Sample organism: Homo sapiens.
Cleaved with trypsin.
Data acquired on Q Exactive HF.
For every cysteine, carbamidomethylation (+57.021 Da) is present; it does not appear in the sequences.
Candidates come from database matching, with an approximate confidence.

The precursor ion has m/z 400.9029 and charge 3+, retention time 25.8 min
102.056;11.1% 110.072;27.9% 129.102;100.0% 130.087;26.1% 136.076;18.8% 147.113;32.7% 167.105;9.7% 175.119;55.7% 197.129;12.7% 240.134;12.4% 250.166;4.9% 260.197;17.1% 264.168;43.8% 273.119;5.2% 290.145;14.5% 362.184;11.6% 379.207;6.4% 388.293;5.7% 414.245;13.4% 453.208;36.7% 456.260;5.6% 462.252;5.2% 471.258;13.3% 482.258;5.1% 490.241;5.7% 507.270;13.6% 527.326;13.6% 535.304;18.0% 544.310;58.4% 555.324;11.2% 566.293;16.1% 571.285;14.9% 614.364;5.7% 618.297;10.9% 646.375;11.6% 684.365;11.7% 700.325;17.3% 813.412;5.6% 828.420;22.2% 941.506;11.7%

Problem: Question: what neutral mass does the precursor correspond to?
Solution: 1199.687 Da, from (m/z − 1.00728) × 3.

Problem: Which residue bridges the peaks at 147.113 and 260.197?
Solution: Between the peaks lies a gap of 113.084, matching leucine or isoleucine (L/I), for which the residue mass is 113.084.

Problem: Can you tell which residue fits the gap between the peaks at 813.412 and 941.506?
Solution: The separation is 128.094, consistent with lysine (K) at residue mass 128.095.

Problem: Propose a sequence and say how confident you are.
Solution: LGREVEEKIK, probability 99%

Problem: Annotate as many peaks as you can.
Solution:
102.056  imm(E)
129.102  y1-H2O
130.087  y1-NH3
147.113  y1
250.166  y4-H2O^2
260.197  y2
388.293  y3
456.260  b4
462.252  b8-H2O^2
471.258  b8^2
535.304  y9-H2O^2
544.310  y9^2
555.324  b5
646.375  y5
684.365  b6
813.412  b7
941.506  b8
Probable co-eluting peptide: QIHQQLYDR (3+), giving y1 175.119, y2 290.145, b3 379.207, y3 453.208, b4 507.270, y4 566.293